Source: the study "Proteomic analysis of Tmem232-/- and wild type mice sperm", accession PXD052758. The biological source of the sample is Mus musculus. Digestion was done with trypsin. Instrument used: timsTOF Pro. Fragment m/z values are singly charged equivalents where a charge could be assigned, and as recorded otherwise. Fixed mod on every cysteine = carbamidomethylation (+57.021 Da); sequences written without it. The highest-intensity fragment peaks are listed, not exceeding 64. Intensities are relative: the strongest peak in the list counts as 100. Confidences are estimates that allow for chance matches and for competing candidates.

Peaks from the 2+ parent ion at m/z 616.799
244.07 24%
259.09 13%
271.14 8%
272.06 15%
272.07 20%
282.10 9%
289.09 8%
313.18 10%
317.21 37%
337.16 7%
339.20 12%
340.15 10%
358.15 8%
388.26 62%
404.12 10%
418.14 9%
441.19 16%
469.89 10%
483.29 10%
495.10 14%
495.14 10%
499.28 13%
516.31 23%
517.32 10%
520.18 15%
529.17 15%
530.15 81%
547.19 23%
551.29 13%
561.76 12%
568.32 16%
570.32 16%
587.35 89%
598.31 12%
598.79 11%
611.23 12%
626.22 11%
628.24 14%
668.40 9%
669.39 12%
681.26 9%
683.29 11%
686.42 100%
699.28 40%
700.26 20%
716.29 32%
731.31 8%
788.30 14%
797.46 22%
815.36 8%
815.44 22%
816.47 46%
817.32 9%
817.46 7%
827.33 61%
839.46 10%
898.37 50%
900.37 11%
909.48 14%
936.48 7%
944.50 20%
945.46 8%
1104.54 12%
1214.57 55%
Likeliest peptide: QCEEVAQALGK (prob. 0.99)
Modifications: only the fixed ones; Intensity explained: 57%; Bond coverage: 8 of 10; Source protein: Galactokinase (Galk1, Q9R0N0); Residues: 242-252; Organism: Mus musculus; Order not shown by the fragments: L9-K11
Peak identities:
244.07 24% n/a
259.09 13% n/a
271.14 8% int. AQA
272.06 15% n/a
272.07 20% b_2-NH3
282.10 9% n/a
289.09 8% b_2
313.18 10% n/a
317.21 37% y_3
337.16 7% n/a
339.20 12% n/a
340.15 10% n/a
358.15 8% n/a
388.26 62% y_4
404.12 10% n/a
418.14 9% b_3
441.19 16% n/a
469.89 10% n/a
483.29 10% n/a
495.10 14% n/a
495.14 10% n/a
499.28 13% y_5-NH3
516.31 23% y_5
517.32 10% n/a
520.18 15% n/a
529.17 15% b_4-H2O
530.15 81% b_4-NH3
547.19 23% b_4
551.29 13% n/a
561.76 12% n/a
568.32 16% n/a
570.32 16% y_6-NH3
587.35 89% y_6
598.31 12% n/a
598.79 11% n/a
611.23 12% n/a
626.22 11% n/a
628.24 14% b_5-H2O
668.40 9% n/a
669.39 12% y_7-NH3
681.26 9% n/a
683.29 11% n/a
686.42 100% y_7
699.28 40% b_6-H2O
700.26 20% b_6-NH3
716.29 32% n/a
731.31 8% n/a
788.30 14% n/a
797.46 22% y_8-H2O
815.36 8% n/a
815.44 22% n/a
816.47 46% n/a
817.32 9% n/a
817.46 7% n/a
827.33 61% b_7-H2O
839.46 10% n/a
898.37 50% b_8-H2O
900.37 11% n/a
909.48 14% n/a
936.48 7% n/a
944.50 20% y_9
945.46 8% n/a
1104.54 12% y_10
1214.57 55% n/a